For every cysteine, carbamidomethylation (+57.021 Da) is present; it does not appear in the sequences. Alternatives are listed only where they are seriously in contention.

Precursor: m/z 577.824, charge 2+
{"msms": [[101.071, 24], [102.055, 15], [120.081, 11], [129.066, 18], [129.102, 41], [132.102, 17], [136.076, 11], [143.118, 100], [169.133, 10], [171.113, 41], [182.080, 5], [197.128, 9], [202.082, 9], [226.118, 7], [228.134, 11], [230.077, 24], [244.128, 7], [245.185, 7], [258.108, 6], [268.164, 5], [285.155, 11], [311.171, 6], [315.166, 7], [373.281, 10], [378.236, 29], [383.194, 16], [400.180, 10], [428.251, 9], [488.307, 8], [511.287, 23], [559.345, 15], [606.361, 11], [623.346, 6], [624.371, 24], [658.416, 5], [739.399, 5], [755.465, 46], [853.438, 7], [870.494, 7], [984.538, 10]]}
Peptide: GINDPVADKLL, very high
PTMs: none | Explained intensity: 73% | Bonds covered: 9 of 10 | Protein match: Pre-mRNA-splicing factor RBM22 (RBM22, Q9NW64) | Organism: Homo sapiens | Observed mass: 1153.633 Da
Annotation: a2 143.118 | y7 755.465 | b2 171.113 | y7^2 378.236 | internal-ND 230.077 | internal-PVADKL 624.371 | internal-PVADK 511.287 | y1 132.102 | internal-DPVA 383.194 | y5 559.345 | b3 285.155 | internal-IN 228.134 | y3 373.281 | b4 400.180 | y9 984.538 | internal-PV-CO 169.133 | internal-ADKL 428.251 | internal-PV 197.128 | internal-ND-CO 202.082 | y4 488.307 | y8 870.494 | internal-DK 244.128 | internal-ADK 315.166 | y2 245.185 | internal-PVA 268.164 | y6 658.416

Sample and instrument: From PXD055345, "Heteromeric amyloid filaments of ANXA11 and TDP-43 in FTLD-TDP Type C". Organism of origin: Homo sapiens. Proteins were digested with chymotrypsin. Measured on Q Exactive Plus (HCD).